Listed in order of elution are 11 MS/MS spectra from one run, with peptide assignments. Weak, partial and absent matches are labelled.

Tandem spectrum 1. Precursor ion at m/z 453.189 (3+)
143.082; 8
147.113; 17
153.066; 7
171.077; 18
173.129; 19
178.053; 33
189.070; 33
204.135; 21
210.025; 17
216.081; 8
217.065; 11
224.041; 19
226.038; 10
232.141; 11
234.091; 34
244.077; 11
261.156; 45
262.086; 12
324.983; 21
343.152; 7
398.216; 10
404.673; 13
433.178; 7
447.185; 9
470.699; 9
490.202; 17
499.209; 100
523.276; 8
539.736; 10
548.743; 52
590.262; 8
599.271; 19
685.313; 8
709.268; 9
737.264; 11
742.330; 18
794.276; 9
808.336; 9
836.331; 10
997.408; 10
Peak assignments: {"147.113": "y1 +K", "204.135": "y2 +G", "261.156": "y3 +G", "398.216": "y4 +H", "470.699": "y8^2+", "997.408": "y9 +G", "499.209": "y9^2+", "548.743": "y10^2+ +V", "599.271": "y11^2+ +T", "262.086": "b2 +C(cam)T", "590.262": "y11-H2O^2+", "244.077": "b2-H2O", "234.091": "a2", "447.185": "parent-H2O^3+", "189.070": "int GM"}
First choice: C(cam)TVGC(cam)H(cam)GMHGGK
Certainty: medium
Alternatives: C(cam)TVGC(cam)HGM(cam)HGGK [very low]

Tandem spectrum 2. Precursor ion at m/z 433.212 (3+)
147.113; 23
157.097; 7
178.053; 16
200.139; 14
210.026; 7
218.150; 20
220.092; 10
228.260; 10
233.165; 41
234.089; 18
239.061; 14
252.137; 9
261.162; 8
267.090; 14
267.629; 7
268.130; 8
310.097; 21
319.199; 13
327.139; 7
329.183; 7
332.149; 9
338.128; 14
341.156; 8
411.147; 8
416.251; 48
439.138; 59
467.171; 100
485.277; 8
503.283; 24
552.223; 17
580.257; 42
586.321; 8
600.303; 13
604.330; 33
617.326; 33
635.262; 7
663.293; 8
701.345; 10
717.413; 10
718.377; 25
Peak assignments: {"147.113": "y1 +K", "218.150": "y2 +A", "319.199": "y3 +T", "416.251": "y4 +P", "503.283": "y5 +S", "617.326": "y6 +N", "718.377": "y7 +T", "467.171": "b4", "234.089": "b4^2+", "580.257": "b5 +I", "341.156": "b6^2+ +T", "200.139": "y2-H2O", "485.277": "y5-H2O", "600.303": "y6-NH3", "701.345": "y7-NH3", "267.090": "b2-H2O", "338.128": "b3-H2O", "663.293": "b6-H2O", "332.149": "b6-H2O^2+", "329.183": "int ITN"}
First choice: M(ox)HAE(-h2o)ITNSPTAK
Certainty: very low
Alternatives: none

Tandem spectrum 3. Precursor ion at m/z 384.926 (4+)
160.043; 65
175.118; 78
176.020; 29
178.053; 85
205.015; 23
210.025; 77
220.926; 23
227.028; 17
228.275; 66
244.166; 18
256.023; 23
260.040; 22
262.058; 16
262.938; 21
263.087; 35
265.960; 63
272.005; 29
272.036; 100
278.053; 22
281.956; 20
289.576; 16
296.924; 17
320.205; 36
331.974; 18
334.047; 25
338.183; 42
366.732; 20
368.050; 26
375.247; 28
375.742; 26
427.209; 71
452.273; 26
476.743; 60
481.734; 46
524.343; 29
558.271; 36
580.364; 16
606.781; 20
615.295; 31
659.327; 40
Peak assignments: {"175.118": "y1 +R", "338.183": "y2 +Y", "659.327": "y5 +PSH", "427.209": "y6^2+ +H(cam)", "476.743": "y7^2+ +V", "558.271": "y8^2+ +Y", "615.295": "y9^2+ +N", "606.781": "y9-NH3^2+"}
First choice: C(cam)FNYVH(cam)PSHYR
Certainty: medium
Alternatives: none

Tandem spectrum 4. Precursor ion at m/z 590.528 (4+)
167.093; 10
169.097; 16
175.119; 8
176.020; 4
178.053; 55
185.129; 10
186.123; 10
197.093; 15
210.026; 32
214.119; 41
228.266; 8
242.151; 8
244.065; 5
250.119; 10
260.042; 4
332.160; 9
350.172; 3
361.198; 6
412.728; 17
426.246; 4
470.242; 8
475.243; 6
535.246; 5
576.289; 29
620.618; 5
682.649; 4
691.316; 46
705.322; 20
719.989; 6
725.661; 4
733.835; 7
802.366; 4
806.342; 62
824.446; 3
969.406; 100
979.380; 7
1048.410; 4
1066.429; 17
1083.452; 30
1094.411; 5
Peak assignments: {"175.119": "y1 +R", "426.246": "y4 +PPG", "824.446": "y8", "412.728": "y8^2+", "470.242": "y9^2+ +D", "705.322": "y13^2+", "802.366": "y14^2+ +H(cam)", "535.246": "y14^3+", "620.618": "y17^3+ +NAA", "682.649": "y18^3+ +W", "725.661": "y19^3+ +E", "185.129": "b2 +AL"}
First choice: ALEWNAAH(cam)PEEDDGGQRPPGR
Certainty: very low
Alternatives: none

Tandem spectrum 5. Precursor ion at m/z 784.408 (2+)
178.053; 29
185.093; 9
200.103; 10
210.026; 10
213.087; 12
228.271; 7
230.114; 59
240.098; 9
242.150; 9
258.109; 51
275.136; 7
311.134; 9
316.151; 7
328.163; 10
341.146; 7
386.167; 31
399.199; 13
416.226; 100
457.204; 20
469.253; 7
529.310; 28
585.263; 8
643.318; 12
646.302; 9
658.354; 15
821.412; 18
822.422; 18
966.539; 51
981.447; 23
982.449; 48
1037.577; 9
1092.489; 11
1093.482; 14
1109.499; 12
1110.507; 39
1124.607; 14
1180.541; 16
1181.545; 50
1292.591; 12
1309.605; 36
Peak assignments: {"469.253": "y3 +H(cam)QK", "643.318": "y5 +SS", "966.539": "y8 +PLL", "1037.577": "y9 +A", "1124.607": "y10 +S", "316.151": "b3 +SDI"}
First choice: SDIQSAPLLSSH(cam)QK
Certainty: low
Alternatives: none

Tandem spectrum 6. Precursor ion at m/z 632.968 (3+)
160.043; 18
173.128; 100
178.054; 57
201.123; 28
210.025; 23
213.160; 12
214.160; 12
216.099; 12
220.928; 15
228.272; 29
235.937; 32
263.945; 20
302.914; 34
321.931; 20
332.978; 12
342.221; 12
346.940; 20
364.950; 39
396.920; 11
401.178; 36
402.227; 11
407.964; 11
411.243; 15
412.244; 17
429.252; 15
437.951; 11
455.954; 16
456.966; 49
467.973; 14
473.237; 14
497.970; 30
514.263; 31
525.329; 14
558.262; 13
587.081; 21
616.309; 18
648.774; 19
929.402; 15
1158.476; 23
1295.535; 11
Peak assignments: {"558.262": "y4", "929.402": "y7 +NQE", "1158.476": "y9 +ND", "1295.535": "y10 +H", "201.123": "b2 +SL", "173.128": "a2"}
First choice: SLTVTVHNDNQEYYGR selected as M+1
Certainty: medium
Alternatives: none

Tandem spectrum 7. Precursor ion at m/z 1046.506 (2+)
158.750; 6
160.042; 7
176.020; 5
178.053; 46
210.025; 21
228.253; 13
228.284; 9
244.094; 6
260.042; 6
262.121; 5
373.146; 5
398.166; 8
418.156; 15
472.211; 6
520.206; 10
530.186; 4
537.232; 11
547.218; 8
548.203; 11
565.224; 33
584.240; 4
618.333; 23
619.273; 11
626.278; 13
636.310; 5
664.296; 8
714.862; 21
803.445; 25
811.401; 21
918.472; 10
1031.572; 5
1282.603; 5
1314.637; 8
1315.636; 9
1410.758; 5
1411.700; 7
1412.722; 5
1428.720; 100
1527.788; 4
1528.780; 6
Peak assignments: {"618.333": "y5", "803.445": "y6 +K(cam)", "918.472": "y7 +D", "1428.720": "y12", "714.862": "y12^2+", "1527.788": "y13 +V", "418.156": "b4", "565.224": "b5 +F", "664.296": "b6 +V", "1314.637": "y11-NH3", "1411.700": "y12-NH3", "547.218": "b5-H2O", "548.203": "b5-NH3", "537.232": "a5", "244.094": "int EN", "262.121": "int NF", "398.166": "int PGNE", "626.278": "int PGNEID", "1315.636": "y11-NH3 iso1", "1528.780": "y13 iso1"}
First choice: SSENFVPGNEIDK(cam)PC(cam)TIK
Certainty: low
Alternatives: none

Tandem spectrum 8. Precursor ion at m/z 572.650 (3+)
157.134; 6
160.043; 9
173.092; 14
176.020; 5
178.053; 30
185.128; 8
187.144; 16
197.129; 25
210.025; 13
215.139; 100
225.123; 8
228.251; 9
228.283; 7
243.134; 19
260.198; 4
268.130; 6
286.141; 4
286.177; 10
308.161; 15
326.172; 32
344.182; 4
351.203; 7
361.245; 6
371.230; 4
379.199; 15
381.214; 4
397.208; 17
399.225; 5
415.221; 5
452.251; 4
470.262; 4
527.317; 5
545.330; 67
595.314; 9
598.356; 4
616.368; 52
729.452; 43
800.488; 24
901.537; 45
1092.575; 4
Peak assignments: {"260.198": "y2 +LK", "1092.575": "y9", "595.314": "y10^2+ +P", "215.139": "b2 +TL", "286.177": "b3 +A", "527.317": "b6 +VAA", "197.129": "b2-H2O", "187.144": "a2", "381.214": "int PPVS"}
First choice: TLAVAAPPVSPEEH(cam)LK
Certainty: very low
Alternatives: TLAVAAPPVSPE(cam)EHLK [very low]; TLAVAAPPVSPEE(cam)HLK [very low]

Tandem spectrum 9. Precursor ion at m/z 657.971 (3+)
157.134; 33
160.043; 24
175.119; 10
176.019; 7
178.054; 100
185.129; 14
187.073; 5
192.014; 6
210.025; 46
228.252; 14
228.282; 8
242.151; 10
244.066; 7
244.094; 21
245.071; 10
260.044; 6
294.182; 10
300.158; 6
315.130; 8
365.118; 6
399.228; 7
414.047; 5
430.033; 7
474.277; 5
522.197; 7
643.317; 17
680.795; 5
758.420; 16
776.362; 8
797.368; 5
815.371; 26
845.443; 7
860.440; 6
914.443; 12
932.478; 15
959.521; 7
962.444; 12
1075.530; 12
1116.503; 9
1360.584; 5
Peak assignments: {"294.182": "y2 +FK", "815.371": "y6", "914.443": "y7 +V", "1116.503": "y9 +SD", "1360.584": "y11 +DE", "680.795": "y11^2+", "185.129": "b2 +AL", "797.368": "y6-H2O", "157.134": "a2", "300.158": "int DAL", "315.130": "int QDA", "522.197": "int PH(cam)DD"}
First choice: ALQDALDESDVPH(cam)DDFK
Certainty: very low
Alternatives: none

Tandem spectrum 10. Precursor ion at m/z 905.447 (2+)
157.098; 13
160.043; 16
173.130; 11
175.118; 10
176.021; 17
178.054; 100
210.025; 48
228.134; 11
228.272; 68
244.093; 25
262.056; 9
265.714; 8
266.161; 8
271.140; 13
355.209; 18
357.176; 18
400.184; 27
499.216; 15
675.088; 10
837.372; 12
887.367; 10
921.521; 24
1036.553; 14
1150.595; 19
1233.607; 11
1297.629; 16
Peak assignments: {"355.209": "y3 +AHK", "921.521": "y9", "1036.553": "y10 +D", "1150.595": "y11 +N", "1297.629": "y12 +M(ox)", "157.098": "b1 +(carb)-L", "271.140": "b2 +N", "400.184": "b3 +E", "266.161": "y2-H2O", "357.176": "int NEI"}
First choice: (carb)-LNEIM(ox)NDGPELAVAHK
Certainty: medium
Alternatives: none

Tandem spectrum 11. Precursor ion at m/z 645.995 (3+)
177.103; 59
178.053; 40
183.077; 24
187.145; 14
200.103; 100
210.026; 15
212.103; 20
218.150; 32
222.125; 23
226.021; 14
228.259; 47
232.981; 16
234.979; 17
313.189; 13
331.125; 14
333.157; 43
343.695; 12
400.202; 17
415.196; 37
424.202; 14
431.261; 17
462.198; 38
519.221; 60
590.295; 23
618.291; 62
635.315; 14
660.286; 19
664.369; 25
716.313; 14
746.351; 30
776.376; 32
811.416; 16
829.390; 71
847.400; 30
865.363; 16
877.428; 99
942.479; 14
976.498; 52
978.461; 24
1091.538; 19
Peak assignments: {"218.150": "y2 +AK", "431.261": "y4 +NV", "776.376": "y7 +ESE", "877.428": "y8 +T", "976.498": "y9 +V", "333.157": "b2 +(cam)-FQ", "462.198": "b3 +E", "519.221": "b4 +G", "618.291": "b5 +V", "746.351": "b6 +Q", "847.400": "b7 +T", "829.390": "b7-H2O", "942.479": "b8-H2O", "177.103": "a1", "590.295": "a5", "331.125": "int SEN"}
First choice: (cam)-FQEGVQTLVTESENVAK
Certainty: medium
Alternatives: none

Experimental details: The sample comes from Temnothorax nylanderi. Peptides were generated by digestion with trypsin. Instrument: Q Exactive HF (fragmentation by HCD).